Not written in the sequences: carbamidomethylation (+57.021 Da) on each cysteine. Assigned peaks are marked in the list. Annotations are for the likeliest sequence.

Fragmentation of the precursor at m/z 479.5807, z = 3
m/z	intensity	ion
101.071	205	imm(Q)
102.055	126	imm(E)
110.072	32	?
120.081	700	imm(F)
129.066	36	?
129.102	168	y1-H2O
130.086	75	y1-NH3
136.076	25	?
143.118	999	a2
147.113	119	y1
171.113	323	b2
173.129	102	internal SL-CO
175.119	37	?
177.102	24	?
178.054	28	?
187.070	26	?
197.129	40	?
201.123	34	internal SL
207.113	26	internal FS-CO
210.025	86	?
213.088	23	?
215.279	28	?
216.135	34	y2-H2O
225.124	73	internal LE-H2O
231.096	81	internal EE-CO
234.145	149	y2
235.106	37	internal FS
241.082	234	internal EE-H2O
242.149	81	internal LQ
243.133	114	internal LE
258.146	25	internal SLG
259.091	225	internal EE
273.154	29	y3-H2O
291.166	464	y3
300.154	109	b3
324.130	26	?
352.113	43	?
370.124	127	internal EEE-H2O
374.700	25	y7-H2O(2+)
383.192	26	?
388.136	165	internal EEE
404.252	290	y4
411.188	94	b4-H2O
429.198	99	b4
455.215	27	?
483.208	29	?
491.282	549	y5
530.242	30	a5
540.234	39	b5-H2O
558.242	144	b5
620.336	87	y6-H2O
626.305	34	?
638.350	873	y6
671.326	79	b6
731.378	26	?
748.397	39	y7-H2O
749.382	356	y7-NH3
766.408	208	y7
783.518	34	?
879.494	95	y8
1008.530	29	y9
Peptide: GLEEELQFSLGSK (very strong)
PTMs: none; Intensity explained: 93%; Cleavages seen: 11 of 12; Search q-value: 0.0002

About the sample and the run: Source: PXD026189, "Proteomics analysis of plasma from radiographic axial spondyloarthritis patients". Taxonomy: Homo sapiens. Sample conditions: material: depleted plasma; treatment: adalimumab; clinical group: axial spondyloarthritis, responder. Enzymatic digestion was performed using trypsin. The experiment used Q Exactive HF as its mass spectrometer.